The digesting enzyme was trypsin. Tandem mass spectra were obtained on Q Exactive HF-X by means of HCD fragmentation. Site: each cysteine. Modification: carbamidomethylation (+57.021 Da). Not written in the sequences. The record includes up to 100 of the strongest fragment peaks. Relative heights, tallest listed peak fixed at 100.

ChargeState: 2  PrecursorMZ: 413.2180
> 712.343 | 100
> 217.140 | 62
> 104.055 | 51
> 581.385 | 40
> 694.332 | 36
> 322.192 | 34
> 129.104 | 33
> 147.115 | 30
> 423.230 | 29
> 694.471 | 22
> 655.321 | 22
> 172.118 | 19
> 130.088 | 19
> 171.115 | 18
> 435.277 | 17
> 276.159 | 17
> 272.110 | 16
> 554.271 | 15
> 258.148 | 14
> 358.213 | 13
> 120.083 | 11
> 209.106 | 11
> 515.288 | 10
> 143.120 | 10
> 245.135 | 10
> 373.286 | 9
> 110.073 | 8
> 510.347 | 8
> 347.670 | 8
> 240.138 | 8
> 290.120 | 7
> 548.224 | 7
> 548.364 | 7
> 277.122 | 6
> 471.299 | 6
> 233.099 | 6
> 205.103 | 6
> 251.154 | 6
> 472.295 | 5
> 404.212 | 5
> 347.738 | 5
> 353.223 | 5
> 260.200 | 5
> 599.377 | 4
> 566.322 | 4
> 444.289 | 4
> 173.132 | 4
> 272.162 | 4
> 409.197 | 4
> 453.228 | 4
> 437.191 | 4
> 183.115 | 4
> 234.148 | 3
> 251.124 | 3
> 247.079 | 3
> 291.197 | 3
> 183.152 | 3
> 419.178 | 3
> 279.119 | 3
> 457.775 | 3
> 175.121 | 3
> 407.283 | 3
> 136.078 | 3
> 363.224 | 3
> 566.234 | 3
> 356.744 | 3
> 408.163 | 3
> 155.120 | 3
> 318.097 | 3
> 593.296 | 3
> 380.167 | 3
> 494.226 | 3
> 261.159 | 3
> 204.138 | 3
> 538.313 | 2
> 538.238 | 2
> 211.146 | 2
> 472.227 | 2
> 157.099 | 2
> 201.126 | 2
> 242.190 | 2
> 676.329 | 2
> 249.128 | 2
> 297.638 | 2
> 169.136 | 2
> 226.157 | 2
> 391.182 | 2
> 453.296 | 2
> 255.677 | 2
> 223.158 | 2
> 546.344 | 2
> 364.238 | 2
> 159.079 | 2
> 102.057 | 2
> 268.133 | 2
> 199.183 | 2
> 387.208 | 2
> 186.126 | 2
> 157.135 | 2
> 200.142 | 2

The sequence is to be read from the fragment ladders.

Precursor m/z 413.2180 at 2+ works out to 824.421 Da neutral mass.

y series, C-terminal residue first, counted from water plus a proton (19.018):
y1 147.115: +128.097 = K
y2 276.159: +129.044 = E
y3 423.230: +147.071 = F
y4 554.271: +131.041 = M
y5 655.321: +101.050 = T
y6 712.343: +57.022 = G
Final y -> MH+: 113.09 = L/I

Start at 1.007 (a proton) and follow the b series from the N-terminus:
b2 171.115: +170.108 = possibly A + V, or G + L/I (order not shown)
b3 272.162: +101.047 = T

Match = IGTMFEK, mass (calc.) = 824.410 Da. The steps do not tell L from I, so the letters chosen there are not shown by the ladders.

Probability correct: 0.99
Peak annotations: [(147.115, "y1"), (276.159, "y2"), (423.230, "y3"), (554.271, "y4"), (655.321, "y5"), (712.343, "y6"), (171.115, "b2"), (272.162, "b3"), (129.104, "y1-H2O"), (130.088, "y1-NH3"), (258.148, "y2-H2O"), (694.332, "y6-H2O"), (347.670, "y6-H2O^2"), (143.120, "a2"), (404.212, "precursor-H2O^2"), (159.079, "GT internal"), (205.103, "TM-CO internal"), (233.099, "TM internal"), (249.128, "FE-CO internal"), (251.124, "MF-CO internal"), (272.110, "GTM-H2O internal"), (277.122, "FE internal"), (279.119, "MF internal"), (290.120, "GTM internal"), (380.167, "TMF internal"), (408.163, "MFE internal"), (437.191, "GTMF internal"), (102.057, "immonium E"), (104.055, "immonium M"), (120.083, "immonium F")]
Likely interfering peptide: MLAHLLK [z=2] - b2 245.135, y2 260.200, y3 373.286, y4 510.347, b5 566.322, y5 581.385, y6 694.471